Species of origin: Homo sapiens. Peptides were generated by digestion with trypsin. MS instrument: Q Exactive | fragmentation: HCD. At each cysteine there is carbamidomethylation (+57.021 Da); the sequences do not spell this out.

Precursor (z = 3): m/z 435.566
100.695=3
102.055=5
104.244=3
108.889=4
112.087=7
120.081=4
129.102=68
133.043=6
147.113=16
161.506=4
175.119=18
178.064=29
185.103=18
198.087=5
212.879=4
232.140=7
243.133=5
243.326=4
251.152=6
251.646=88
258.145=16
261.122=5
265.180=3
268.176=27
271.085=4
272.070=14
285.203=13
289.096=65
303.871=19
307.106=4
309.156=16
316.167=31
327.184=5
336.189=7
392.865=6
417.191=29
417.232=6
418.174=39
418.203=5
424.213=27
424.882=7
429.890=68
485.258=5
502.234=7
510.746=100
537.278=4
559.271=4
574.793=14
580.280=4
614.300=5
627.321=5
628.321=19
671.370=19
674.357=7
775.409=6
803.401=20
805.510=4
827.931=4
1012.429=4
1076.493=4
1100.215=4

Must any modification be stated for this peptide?
No reportable modification.

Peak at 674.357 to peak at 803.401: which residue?
The gap equals 129.044 and corresponds to glutamate (E), which has a residue mass of 129.043.

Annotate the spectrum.
imm E = 102.055 | imm R-NH3 = 112.087 | y1 = 175.119 | y2 = 232.140 | y4-NH3²⁺ = 243.133 | y4²⁺ = 251.646 | internal PY = 261.122 | b2-NH3 = 268.176 | b2 = 285.203 | y5²⁺ = 316.167 | y9³⁺ = 392.865 | prec-NH3³⁺ = 429.890 | y4-NH3 = 485.258 | y8-NH3²⁺ = 502.234 | y8²⁺ = 510.746 | b8²⁺ = 537.278 | y9-NH3²⁺ = 580.280 | y5-NH3 = 614.300 | b5 = 674.357 | a6 = 775.409 | b6 = 803.401

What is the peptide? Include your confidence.
KRPYEENRGR (99%)